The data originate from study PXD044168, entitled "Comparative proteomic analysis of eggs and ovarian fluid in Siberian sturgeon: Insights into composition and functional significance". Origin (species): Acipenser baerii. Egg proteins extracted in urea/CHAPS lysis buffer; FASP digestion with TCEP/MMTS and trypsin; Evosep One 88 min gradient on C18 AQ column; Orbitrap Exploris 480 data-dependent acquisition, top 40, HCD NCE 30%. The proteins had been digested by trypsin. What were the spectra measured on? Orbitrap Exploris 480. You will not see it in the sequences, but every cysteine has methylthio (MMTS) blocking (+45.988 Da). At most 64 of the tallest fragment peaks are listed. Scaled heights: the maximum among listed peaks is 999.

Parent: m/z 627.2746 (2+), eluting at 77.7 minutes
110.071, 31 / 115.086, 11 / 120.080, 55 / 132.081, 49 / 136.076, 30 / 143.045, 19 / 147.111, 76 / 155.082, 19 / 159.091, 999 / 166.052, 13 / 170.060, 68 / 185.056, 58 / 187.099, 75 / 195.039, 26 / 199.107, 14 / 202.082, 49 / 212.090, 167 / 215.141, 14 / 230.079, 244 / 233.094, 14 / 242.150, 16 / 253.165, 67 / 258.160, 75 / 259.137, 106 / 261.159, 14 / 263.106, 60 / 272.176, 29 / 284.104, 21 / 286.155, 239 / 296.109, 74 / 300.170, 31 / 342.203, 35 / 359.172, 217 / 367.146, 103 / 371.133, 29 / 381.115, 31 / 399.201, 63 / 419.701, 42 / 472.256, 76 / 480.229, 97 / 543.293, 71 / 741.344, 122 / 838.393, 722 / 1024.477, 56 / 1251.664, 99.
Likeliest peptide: DNWPNFLACK, 0.99
PTMs: only the fixed ones; Theoretical neutral mass: 1252.5369 Da; Explained intensity: 67%; Bond coverage: 7 of 9; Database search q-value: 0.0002; Order not fixed by the main ion series: D1-N2, N5-F6
Annotation: Imm-F at 120.080; y(1)+ at 147.111; Imm-W at 159.091; a(2)+ at 202.082; b(2)+ at 230.079; int FL at 261.159; y(2)+ at 296.109; int PNF at 359.172; y(3)+ at 367.146; y(7)++ at 419.701; int PNFL at 472.256; y(4)+ at 480.229; int PNFLA at 543.293; y(6)+ at 741.344; y(7)+ at 838.393; y(8)+ at 1024.477